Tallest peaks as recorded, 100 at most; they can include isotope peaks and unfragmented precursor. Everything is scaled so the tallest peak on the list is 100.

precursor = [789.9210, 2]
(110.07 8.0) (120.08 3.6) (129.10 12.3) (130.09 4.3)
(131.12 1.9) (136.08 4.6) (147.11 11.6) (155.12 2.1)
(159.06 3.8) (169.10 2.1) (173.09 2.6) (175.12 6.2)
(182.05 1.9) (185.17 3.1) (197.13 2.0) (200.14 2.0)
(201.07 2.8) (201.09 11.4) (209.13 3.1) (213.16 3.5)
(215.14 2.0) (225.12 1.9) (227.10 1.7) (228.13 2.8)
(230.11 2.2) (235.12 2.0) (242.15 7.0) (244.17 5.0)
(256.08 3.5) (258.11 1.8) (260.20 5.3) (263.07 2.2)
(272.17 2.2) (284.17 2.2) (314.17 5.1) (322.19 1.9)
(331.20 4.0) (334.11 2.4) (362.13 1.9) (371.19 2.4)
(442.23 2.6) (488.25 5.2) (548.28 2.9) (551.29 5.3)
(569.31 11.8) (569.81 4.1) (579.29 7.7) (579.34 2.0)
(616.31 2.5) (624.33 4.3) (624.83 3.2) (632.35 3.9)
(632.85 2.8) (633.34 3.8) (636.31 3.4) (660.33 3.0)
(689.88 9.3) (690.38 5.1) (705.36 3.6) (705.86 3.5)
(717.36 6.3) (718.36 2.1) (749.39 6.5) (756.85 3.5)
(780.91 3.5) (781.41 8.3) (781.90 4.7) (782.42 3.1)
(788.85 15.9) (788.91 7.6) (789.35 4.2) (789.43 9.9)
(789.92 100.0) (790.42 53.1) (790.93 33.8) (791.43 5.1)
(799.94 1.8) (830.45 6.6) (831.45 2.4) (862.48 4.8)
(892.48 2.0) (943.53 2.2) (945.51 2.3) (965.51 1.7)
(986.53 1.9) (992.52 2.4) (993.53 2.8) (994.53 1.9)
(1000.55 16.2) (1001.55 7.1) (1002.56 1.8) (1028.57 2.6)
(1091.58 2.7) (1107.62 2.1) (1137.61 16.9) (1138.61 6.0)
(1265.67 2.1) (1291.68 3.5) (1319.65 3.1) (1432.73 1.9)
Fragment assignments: 147.11 -> y1, 260.20 -> y2, 488.25 -> y3, 616.31 -> y4, 717.36 -> y5, 830.45 -> y6, 943.53 -> y7, 1000.55 -> y8, 1137.61 -> y9, 569.31 -> y9++, 1265.67 -> y10, 633.34 -> y10++, 689.88 -> y11++, 201.09 -> b2, 314.17 -> b3, 442.23 -> b4, 579.29 -> b5, 636.31 -> b6, 749.39 -> b7, 862.48 -> b8, 1091.58 -> b10, 1319.65 -> b11, 660.33 -> b11++, 1432.73 -> b12, 129.10 -> y1-H2O, 130.09 -> y1-NH3, 624.33 -> y10-H2O++, 624.83 -> y10-NH3++, 945.51 -> b9-H2O, 173.09 -> a2, 551.29 -> a5, 780.91 -> parent-H2O++, 781.41 -> parent-NH3++, 789.92 -> parent++, 197.13 -> int(LT-H2O), 215.14 -> int(LT), 230.11 -> int(TQ), 242.15 -> int(LQ), 371.19 -> int(ELQ), 110.07 -> immonium H, 569.81 -> y9++ iso1, 690.38 -> y11++ iso1, 718.36 -> y5 iso1, 781.90 -> parent-NH3++ iso1, 790.42 -> parent++ iso1, 790.93 -> parent++ iso2, 791.43 -> parent++ iso3, 831.45 -> y6 iso1, 1001.55 -> y8 iso1, 1002.56 -> y8 iso2, 1138.61 -> y9 iso1
Best match: AELQHGILTQC[Nethylmaleimide]IK
Match probability: 99%
Formula: C69H115N19O21S
Theoretical neutral mass: 1577.8236 Da
Error: +2.5 ppm
Matched intensity: 73%
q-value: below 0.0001
Measured neutral mass: 1577.827 Da
Order not fixed by the main ion series: A1-E2

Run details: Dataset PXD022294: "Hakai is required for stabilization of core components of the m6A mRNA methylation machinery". The origin of the sample is Drosophila melanogaster. Peptides were produced with trypsin as the protease. The instrument in this experiment was Q Exactive Plus; ions were fragmented by HCD.